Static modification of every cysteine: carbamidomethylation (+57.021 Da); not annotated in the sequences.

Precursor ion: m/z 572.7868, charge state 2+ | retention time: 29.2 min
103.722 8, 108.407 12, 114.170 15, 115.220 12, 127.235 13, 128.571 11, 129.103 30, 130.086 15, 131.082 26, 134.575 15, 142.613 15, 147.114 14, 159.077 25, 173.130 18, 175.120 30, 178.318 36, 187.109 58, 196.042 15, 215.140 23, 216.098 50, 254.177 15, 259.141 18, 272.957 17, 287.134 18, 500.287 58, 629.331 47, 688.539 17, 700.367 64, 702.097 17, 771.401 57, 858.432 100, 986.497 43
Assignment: SAGASAAEPLDR
How sure: almost certain
Modifications: none
Molecular formula: C46H77N15O19
Monoisotopic mass: 1143.5520 Da
Intensity explained: 59%
Bond coverage: 8 of 11
From protein: Inositol 1,4,5-trisphosphate-gated calcium channel ITPR3 (ITPR3, Q14573)
Location: 942-953
Organism: Homo sapiens
Measured neutral mass: 1143.559 Da
Peptide ends: one end was not made by the enzyme
Order not fixed by the main ion series: S1-A2, P9-D11
Annotation: 131.082 is a2 | 159.077 is b2 | 175.120 is y1 | 216.098 is b3 | 259.141 is a4 | 287.134 is b4 | 500.287 is y4 | 629.331 is y5 | 700.367 is y6 | 771.401 is y7 | 858.432 is y8 | 986.497 is y10

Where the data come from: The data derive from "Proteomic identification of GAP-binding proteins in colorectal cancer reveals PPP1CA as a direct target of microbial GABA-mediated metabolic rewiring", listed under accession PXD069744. The analysed material came from Homo sapiens. Sample conditions: strain: RKO; material: cell lysate; health: colorectal cancer; treatment: glyceraldehyde 3-phosphate. Digestion protease: trypsin. Instrument: Orbitrap Fusion Lumos; fragmentation: HCD.